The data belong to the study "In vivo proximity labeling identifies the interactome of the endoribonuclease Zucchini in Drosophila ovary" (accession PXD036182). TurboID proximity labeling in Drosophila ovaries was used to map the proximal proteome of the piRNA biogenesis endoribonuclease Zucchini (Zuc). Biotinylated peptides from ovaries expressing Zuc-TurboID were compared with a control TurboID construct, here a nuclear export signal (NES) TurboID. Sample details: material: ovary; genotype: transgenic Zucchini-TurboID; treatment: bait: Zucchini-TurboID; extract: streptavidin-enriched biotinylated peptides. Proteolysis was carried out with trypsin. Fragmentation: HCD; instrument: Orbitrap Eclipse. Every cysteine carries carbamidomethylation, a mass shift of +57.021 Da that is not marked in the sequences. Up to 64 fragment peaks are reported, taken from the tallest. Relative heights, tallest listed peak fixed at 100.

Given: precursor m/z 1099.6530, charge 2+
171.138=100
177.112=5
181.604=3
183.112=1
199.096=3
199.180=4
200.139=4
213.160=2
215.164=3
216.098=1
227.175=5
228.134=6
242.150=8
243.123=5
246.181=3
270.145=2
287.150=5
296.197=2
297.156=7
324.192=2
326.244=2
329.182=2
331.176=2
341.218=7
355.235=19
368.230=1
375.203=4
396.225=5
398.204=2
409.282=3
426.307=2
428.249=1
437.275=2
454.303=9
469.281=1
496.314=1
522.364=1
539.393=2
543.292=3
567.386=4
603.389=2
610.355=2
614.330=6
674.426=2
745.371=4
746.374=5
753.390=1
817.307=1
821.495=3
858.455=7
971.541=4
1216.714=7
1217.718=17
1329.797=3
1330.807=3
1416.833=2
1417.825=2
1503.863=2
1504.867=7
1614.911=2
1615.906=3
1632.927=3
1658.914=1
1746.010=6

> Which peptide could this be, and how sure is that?
LLQVLQSSLPAQVFAMLIVK
Reliability: very high, 99%

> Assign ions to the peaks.
a2+ at 199.180, b2+ at 227.175, y2+ at 246.181, int(PAQ) at 297.156, int(LIV) at 326.244, int(LQS) at 329.182, int(LQV) at 341.218, b3+ at 355.235, int(QVF) at 375.203, int(PAQV) at 396.225, a4+ at 426.307, int(VLQS) at 428.249, b4-NH3+ at 437.275, b4+ at 454.303, a5+ at 539.393, int(PAQVF) at 543.292, b5+ at 567.386, y5+ at 603.389, int(PAQVFA) at 614.330, y6+ at 674.426, y7+ at 821.495, y11+ at 1216.714, y12+ at 1329.797, y12+ iso1 at 1330.807, y13+ at 1416.833, y13+ iso1 at 1417.825, y14+ at 1503.863

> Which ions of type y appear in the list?
y2, y5, y6, y7, y11, y12, y13 and y14.